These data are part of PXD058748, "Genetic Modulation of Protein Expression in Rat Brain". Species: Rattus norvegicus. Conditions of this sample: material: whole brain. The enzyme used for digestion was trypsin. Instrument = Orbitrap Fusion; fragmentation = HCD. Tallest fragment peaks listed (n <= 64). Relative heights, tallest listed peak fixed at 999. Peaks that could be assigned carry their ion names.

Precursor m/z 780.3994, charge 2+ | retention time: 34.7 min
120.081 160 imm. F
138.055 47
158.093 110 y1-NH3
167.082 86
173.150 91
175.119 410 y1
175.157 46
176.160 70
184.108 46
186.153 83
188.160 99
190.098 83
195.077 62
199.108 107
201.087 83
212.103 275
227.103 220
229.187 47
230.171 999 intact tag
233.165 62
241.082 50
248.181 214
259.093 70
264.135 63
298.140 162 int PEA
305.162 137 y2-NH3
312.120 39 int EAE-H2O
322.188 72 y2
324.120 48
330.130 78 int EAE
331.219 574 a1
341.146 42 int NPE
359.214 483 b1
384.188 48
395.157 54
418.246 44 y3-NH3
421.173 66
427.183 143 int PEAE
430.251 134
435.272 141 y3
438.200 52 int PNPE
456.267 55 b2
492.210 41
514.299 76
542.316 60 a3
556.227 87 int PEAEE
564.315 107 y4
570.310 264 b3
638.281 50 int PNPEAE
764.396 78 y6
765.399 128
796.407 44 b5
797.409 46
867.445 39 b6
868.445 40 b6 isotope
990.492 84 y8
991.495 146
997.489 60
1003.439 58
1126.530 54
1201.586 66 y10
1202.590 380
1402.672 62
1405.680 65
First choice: [TMT6plex]-EPNPEAEELFR, probability 99%
Mods: a TMT 6/10/11-plex tag on the N-terminus
Precursor error: +0.8 ppm
Cleavages seen: 9 of 10
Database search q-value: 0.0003
Taxon: Rattus norvegicus
Order not fixed by the main ion series: P4-E5